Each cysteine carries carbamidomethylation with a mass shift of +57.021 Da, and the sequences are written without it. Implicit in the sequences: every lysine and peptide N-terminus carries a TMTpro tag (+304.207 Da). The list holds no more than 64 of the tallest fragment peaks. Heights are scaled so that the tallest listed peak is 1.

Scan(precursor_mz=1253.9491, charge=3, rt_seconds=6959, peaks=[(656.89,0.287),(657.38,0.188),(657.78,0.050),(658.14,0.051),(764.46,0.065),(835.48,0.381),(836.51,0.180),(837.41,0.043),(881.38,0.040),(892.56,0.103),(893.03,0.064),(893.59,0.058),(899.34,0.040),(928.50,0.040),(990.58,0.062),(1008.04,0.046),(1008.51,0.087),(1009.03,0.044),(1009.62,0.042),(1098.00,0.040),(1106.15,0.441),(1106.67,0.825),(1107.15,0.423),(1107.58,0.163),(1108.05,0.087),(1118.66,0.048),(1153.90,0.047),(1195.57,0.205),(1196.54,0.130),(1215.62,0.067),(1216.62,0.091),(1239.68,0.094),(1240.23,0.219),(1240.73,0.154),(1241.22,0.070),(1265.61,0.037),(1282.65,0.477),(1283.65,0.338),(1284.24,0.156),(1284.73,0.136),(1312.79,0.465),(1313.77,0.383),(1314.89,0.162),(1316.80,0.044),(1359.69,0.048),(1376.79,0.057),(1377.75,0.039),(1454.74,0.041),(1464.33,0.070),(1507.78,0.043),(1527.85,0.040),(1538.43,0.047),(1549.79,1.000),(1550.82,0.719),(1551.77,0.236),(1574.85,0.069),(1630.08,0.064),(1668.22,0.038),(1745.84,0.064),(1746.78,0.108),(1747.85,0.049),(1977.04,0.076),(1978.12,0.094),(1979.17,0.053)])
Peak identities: 835.48 [y7] | 1118.66 [y10 +PSV] | 1312.79 [y12 +PP] | 656.89 [y12++] | 892.56 [y16++] | 1008.04 [y18++ +CA] | 1106.15 [y20++ +PV] | 1239.68 [y23++ +PGI] | 881.38 [b5] | 1195.57 [b7 +QW] | 1282.65 [b8 +S] | 1549.79 [b11 +PGI] | 1745.84 [b13 +PV] | 1977.04 [b15 +CA] | 1265.61 [b8-NH3] | 836.51 [y7 13C] | 1196.54 [b7 13C] | 1283.65 [b8 13C] | 1313.77 [y12 13C] | 1550.82 [b11 13C] | 1978.12 [b15 13C]
Peptide: CTEEGQWSPGIPVCAPITCPPPSVPMFATLR [fairly high, 90%]
Mods: only the fixed ones
Molecular formula: C160[13C]7H260N40[15N]2O48S4
Error: +0.0 ppm
Cleavages seen: 9 of 30
Stretches of unproven order: C1-G5, Q6-W7, P9-I11, P12-V13, C14-A15, P16-C19, P22-V24, P25-R31

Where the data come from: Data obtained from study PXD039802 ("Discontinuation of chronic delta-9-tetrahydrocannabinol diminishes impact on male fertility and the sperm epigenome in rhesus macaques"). Sample: Macaca mulatta. Experimental condition: run type: fraction series; material: seminal fluid; mixed conditions: pre-THC, moderate THC, heavy THC and post-discontinuation samples plus pooled reference. Peptides were produced with trypsin as the protease. Data were collected on Orbitrap Fusion. Fragment tolerance: 0.5 m/z.